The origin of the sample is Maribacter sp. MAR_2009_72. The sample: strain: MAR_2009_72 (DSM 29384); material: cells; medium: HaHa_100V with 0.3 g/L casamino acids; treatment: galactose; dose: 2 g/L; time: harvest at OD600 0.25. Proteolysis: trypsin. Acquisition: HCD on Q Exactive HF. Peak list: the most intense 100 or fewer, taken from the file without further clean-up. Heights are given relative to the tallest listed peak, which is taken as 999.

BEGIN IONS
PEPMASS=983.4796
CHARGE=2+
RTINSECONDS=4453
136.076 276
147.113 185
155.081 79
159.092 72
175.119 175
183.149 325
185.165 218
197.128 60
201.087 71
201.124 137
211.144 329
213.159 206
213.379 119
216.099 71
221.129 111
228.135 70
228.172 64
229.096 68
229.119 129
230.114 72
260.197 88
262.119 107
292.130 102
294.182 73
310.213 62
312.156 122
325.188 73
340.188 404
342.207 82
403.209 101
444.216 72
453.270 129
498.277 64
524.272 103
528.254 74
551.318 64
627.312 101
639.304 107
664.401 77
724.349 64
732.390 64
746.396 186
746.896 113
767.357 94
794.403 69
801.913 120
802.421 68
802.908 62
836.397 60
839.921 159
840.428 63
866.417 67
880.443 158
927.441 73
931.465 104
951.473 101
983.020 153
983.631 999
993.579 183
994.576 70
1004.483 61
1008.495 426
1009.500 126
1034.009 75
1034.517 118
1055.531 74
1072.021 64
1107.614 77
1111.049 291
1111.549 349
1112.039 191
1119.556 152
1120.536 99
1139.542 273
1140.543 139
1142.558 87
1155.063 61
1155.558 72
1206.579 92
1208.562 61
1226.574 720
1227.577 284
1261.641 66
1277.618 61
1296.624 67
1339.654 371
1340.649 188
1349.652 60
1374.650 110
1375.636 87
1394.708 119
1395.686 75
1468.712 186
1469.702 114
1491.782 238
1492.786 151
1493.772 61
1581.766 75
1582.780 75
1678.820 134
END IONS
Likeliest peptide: VGMPLEISMGALQDETFK (90%)
Mods: none | Molecular formula: C86H140N20O28S2 | Precursor error: -7.2 ppm | Intensity explained: 34% | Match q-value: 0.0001 | Observed mass: 1964.945 Da
Peak identities: 147.113 is y1 | 294.182 is y2 | 340.188 is PLE internal | 453.270 is PLEI internal | 498.277 is b5 | 524.272 is y4 | 627.312 is b6 | 639.304 is y5 | 767.357 is y6 | 839.921 is y15++ | 840.428 is y15++ isotope | 880.443 is y7 | 951.473 is y8 | 1008.495 is y9 | 1009.500 is y9 isotope | 1139.542 is y10 | 1140.543 is y10 isotope | 1208.562 is y11-H2O | 1226.574 is y11 | 1227.577 is y11 isotope | 1339.654 is y12 | 1340.649 is y12 isotope | 1468.712 is y13 | 1581.766 is y14 | 1582.780 is y14 isotope | 1678.820 is y15